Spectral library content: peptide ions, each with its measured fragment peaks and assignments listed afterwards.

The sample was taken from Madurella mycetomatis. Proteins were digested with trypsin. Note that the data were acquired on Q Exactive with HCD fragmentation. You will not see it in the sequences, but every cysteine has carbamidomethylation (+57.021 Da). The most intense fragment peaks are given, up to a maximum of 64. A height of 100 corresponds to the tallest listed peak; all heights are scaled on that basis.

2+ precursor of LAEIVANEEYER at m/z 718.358
147.076 ... 9 | 157.133 ... 28 "a2+" | 158.092 ... 9 "y1-NH3+" | 173.092 ... 8 "int AE-CO" | 175.119 ... 50 "y1+" | 185.129 ... 73 "b2+" | 185.164 ... 10 "int IV-CO" | 186.087 ... 7 "int AN"
197.129 ... 19 | 197.165 ... 9 | 201.087 ... 19 "int AE" | 213.160 ... 10 "int IV" | 215.139 ... 35 "int EI-CO" | 224.176 ... 7 | 226.119 ... 7 | 242.185 ... 7
243.133 ... 14 "int EI" | 244.093 ... 8 "int NE" | 244.130 ... 20 | 246.126 ... 6 | 274.188 ... 6 | 279.097 ... 9 | 285.158 ... 7 "int VAN" | 286.177 ... 7 "a3+"
293.115 ... 8 "int EY" | 303.177 ... 25 | 304.162 ... 15 "y2+" | 314.171 ... 71 "b3+" | 315.133 ... 7 "int ANE" | 399.259 ... 6 "a4+" | 411.180 ... 10 "y6-H2O++" | 427.255 ... 9 "b4+"
432.226 ... 6 | 450.199 ... 8 "y3-NH3+" | 467.223 ... 10 "y3+" | 482.133 ... 6 | 559.310 ... 8 | 596.269 ... 17 "y4+" | 620.297 ... 9 | 639.309 ... 11
646.354 ... 12 | 673.366 ... 15 | 693.324 ... 8 | 724.342 ... 7 | 725.308 ... 10 "y5+" | 786.450 ... 14 | 787.441 ... 6 | 831.428 ... 7
839.354 ... 36 "y6+" | 866.438 ... 17 | 898.375 ... 12 | 899.390 ... 9 | 910.389 ... 93 "y7+" | 915.492 ... 23 | 916.481 ... 14 | 995.471 ... 16
1009.458 ... 100 "y8+" | 1030.518 ... 24 | 1122.546 ... 21 "y9+" | 1123.534 ... 16 | 1193.580 ... 50 | 1251.583 ... 14 "y10+" | 1306.665 ... 20 | 1323.652 ... 10
How sure: 99%

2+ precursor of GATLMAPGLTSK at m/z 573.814
147.113 ... 14 "y1+" | 155.082 ... 36 | 158.092 ... 15 | 159.092 ... 19 | 169.133 ... 28 | 173.093 ... 14 | 173.128 ... 11 | 175.119 ... 64
183.113 ... 19 | 185.092 ... 14 | 187.144 ... 44 | 197.129 ... 34 | 199.180 ... 14 | 201.123 ... 19 | 204.134 ... 21 | 212.104 ... 45 "b3-H2O+"
215.139 ... 33 | 217.136 ... 12 | 226.155 ... 12 | 230.113 ... 46 "b3+" | 234.146 ... 11 "y2+" | 242.149 ... 13 | 243.133 ... 16 | 245.076 ... 13
254.149 ... 12 | 261.155 ... 14 | 268.164 ... 19 "int PGL" | 273.134 ... 24 | 288.202 ... 29 | 297.192 ... 23 | 299.174 ... 12 | 324.168 ... 11
325.189 ... 16 "b4-H2O+" | 325.222 ... 13 | 333.187 ... 41 | 335.195 ... 33 "y3+" | 341.219 ... 13 | 351.204 ... 27 | 358.209 ... 30 | 367.161 ... 11
369.214 ... 18 "int PGLT" | 426.274 ... 15 | 461.230 ... 12 | 462.229 ... 33 | 505.296 ... 16 "y5+" | 525.340 ... 21 | 584.345 ... 14 "y6-H2O+" | 591.277 ... 37
602.351 ... 100 "y6+" | 604.331 ... 15 | 617.324 ... 13 | 654.379 ... 28 | 655.384 ... 28 "y7-H2O+" | 671.365 ... 13 | 673.390 ... 51 "y7+" | 706.298 ... 48
751.400 ... 11 | 767.465 ... 16 | 804.429 ... 26 "y8+" | 819.387 ... 24 | 829.468 ... 18 | 896.505 ... 15 | 897.517 ... 16 | 902.467 ... 14
How sure: 99%

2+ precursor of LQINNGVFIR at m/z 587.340
143.118 ... 7 | 147.113 ... 7 | 158.092 ... 9 "y1-NH3+" | 159.092 ... 8 | 171.113 ... 9 | 173.092 ... 16 | 175.119 ... 41 "y1+" | 183.113 ... 10
183.149 ... 7 | 185.165 ... 10 | 187.107 ... 15 | 197.129 ... 12 | 199.072 ... 7 | 199.180 ... 7 | 200.140 ... 12 "int IN-CO" | 201.124 ... 11
203.103 ... 9 | 208.097 ... 15 | 211.145 ... 9 | 214.154 ... 9 "a2+" | 223.155 ... 22 | 225.100 ... 6 | 225.123 ... 15 "b2-NH3+" | 228.134 ... 13 "int IN"
229.094 ... 9 "int NN" | 229.117 ... 8 | 230.113 ... 7 | 231.097 ... 8 | 242.149 ... 49 "b2+" | 251.150 ... 16 | 254.149 ... 6 | 271.176 ... 9 "y2-NH3+"
284.195 ... 8 | 286.118 ... 7 | 286.177 ... 24 | 288.202 ... 21 "y2+" | 299.173 ... 6 | 325.188 ... 6 | 343.161 ... 6 | 353.218 ... 6
355.234 ... 6 "b3+" | 380.208 ... 8 | 385.183 ... 9 "int NNGV" | 390.209 ... 7 | 418.248 ... 6 "y3-NH3+" | 435.273 ... 17 "y3+" | 461.249 ... 9 | 505.319 ... 6
556.312 ... 10 | 591.362 ... 20 "y5+" | 608.314 ... 13 | 613.331 ... 6 | 627.380 ... 13 | 688.379 ... 8 "y6-NH3+" | 705.408 ... 26 "y6+" | 755.382 ... 10
761.416 ... 6 | 802.423 ... 18 "y7-NH3+" | 819.446 ... 63 "y7+" | 830.417 ... 14 | 842.422 ... 20 | 915.508 ... 13 "y8-NH3+" | 932.530 ... 100 "y8+" | 1043.562 ... 11 "y9-NH3+"
How sure: 99%

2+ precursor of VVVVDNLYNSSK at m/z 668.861
147.113 ... 41 "y1+" | 159.077 ... 13 | 167.081 ... 10 | 169.134 ... 20 | 171.149 ... 100 "a2+" | 175.119 ... 18 | 181.061 ... 13 | 183.113 ... 11
185.092 ... 13 | 187.071 ... 43 | 187.144 ... 26 | 197.129 ... 20 | 199.144 ... 84 "b2+" | 200.103 ... 22 | 200.140 ... 12 | 212.103 ... 13
215.140 ... 12 | 217.133 ... 30 | 226.119 ... 11 | 228.135 ... 16 | 230.078 ... 21 | 232.112 ... 20 | 240.134 ... 11 | 243.109 ... 13
245.129 ... 16 | 246.128 ... 21 | 246.181 ... 15 | 251.103 ... 16 | 268.131 ... 11 | 268.167 ... 18 | 279.099 ... 11 | 294.182 ... 22
298.213 ... 18 "b3+" | 305.183 ... 17 | 314.144 ... 21 | 321.178 ... 20 "y3+" | 329.146 ... 19 "int VDN" | 343.161 ... 15 "int DNL" | 359.030 ... 14 | 391.236 ... 71
435.219 ... 33 "y4+" | 442.304 ... 21 | 506.307 ... 10 | 510.267 ... 10 | 537.244 ... 10 | 538.260 ... 14 | 541.301 ... 10 | 554.301 ... 12
555.289 ... 13 | 598.281 ... 37 "y5+" | 634.343 ... 10 | 797.324 ... 26 | 825.415 ... 20 "y7+" | 829.402 ... 17 | 830.433 ... 24 | 896.391 ... 25
936.480 ... 16 | 940.439 ... 36 "y8+" | 1000.511 ... 10 | 1039.511 ... 20 "y9+" | 1088.503 ... 19 | 1121.550 ... 26 "y10-NH3+" | 1138.579 ... 17 "y10+" | 1139.562 ... 11
How sure: 99%

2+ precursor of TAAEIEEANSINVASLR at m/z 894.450
145.097 ... 40 "a2+" | 151.123 ... 8 | 155.082 ... 11 "b2-H2O+" | 159.091 ... 9 | 173.092 ... 73 "b2+" | 173.128 ... 12 "int SI-CO" | 175.119 ... 39 "y1+" | 196.528 ... 10
199.107 ... 13 | 201.087 ... 59 "int AE" | 201.123 ... 12 "int SI" | 215.139 ... 16 "int EI-CO" | 226.117 ... 10 "b3-H2O+" | 227.103 ... 13 | 243.136 ... 12 "int EI" | 244.129 ... 47 "b3+"
259.093 ... 12 "int EE" | 272.124 ... 20 "int AAE" | 288.203 ... 13 "y2+" | 311.146 ... 12 | 314.170 ... 19 "int AEI" | 345.178 ... 14 "a4+" | 355.162 ... 17 "b4-H2O+" | 369.386 ... 12
373.173 ... 66 "b4+" | 446.272 ... 36 "y4+" | 452.221 ... 12 | 459.262 ... 15 | 573.260 ... 13 | 642.361 ... 17 "y6-NH3+" | 659.384 ... 33 "y6+" | 772.471 ... 22 "y7+"
859.499 ... 36 "y8+" | 872.377 ... 14 | 973.547 ... 67 "y9+" | 1027.556 ... 19 "y10-NH3+" | 1044.574 ... 61 "y10+" | 1173.628 ... 80 "y11+" | 1187.590 ... 26 | 1285.644 ... 26 "y12-NH3+"
1286.667 ... 18 | 1302.660 ... 100 "y12+" | 1415.751 ... 37 "y13+"
How sure: 90%